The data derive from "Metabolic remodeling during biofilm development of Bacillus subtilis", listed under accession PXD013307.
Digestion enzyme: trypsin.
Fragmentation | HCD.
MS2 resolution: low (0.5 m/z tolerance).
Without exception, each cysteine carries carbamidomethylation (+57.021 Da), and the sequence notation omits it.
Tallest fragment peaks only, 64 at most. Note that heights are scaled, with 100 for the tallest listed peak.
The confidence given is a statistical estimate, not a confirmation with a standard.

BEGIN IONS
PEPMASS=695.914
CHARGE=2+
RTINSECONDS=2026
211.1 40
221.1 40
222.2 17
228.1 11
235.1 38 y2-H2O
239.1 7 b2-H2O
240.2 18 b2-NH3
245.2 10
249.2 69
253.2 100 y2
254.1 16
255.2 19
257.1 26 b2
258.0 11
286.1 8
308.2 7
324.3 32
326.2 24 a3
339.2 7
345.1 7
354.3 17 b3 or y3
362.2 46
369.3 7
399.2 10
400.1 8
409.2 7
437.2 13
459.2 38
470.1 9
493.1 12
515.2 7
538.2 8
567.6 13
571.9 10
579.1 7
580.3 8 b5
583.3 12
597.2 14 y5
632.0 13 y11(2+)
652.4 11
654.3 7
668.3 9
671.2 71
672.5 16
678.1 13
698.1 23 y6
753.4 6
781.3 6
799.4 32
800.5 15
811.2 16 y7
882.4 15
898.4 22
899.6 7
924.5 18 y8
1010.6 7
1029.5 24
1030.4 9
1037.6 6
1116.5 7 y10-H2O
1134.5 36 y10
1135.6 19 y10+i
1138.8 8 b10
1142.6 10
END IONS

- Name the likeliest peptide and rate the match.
  KKPIIITGWTPH
P(correct): 99%
Next best: -